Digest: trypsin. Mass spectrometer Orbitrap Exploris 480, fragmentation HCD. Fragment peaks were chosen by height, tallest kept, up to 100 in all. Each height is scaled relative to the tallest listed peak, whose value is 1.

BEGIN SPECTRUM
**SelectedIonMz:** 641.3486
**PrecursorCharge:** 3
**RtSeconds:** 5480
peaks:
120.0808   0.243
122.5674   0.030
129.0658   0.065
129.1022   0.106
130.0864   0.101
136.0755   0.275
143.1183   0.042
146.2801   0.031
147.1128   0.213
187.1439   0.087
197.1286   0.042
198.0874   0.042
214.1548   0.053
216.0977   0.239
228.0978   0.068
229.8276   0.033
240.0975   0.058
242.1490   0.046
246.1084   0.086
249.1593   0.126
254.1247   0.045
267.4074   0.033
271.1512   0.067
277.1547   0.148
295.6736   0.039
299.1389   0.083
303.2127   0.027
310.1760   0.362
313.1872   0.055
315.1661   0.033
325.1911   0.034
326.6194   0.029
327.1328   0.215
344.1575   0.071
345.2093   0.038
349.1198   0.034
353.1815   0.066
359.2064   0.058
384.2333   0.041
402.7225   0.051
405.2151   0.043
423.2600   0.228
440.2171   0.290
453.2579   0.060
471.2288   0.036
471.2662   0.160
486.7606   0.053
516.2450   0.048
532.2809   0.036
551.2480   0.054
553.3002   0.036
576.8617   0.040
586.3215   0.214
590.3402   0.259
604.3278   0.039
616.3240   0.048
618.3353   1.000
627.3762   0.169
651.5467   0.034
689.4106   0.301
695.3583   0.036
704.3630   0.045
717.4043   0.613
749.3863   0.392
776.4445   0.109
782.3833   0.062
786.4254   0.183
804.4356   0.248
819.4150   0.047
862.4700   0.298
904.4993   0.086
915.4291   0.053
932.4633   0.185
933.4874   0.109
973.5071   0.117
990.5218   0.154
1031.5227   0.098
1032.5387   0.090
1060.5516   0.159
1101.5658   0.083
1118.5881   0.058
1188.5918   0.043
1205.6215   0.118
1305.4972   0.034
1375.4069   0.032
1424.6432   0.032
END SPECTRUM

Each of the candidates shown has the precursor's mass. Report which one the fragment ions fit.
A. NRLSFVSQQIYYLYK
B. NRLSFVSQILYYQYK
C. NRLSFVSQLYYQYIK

A fits best. b and y ion matches: 18 for A, 14 for B and 14 for C.

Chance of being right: 90%
Matched peaks:
120.0808: immonium F
129.1022: y1-H2O
130.0864: y1-NH3
136.0755: immonium Y
147.1128: y1
198.0874: internal-SQ-H2O
214.1548: internal-QI-CO
216.0977: internal-SQ
242.1490: internal-QI
249.1593: internal-IY-CO
254.1247: b2-NH3
271.1512: b2
277.1547: internal-IY
299.1389: internal-YY-CO
310.1760: y2
315.1661: internal-VSQ
327.1328: internal-YY
344.1575: internal-SQQ
359.2064: b6(2+)
384.2333: b3
402.7225: b7(2+)
405.2151: internal-QIY
423.2600: y3
440.2171: internal-IYY
453.2579: b4-H2O
471.2662: b4
553.3002: internal-IYYL
586.3215: y4
590.3402: a5
618.3353: b5
689.4106: a6
717.4043: b6
749.3863: y5
776.4445: a7
786.4254: b7-H2O
804.4356: b7
862.4700: y6
973.5071: y7-NH3
990.5218: y7
1060.5516: b9
1101.5658: y8-NH3
1118.5881: y8
1188.5918: y9-NH3
1205.6215: y9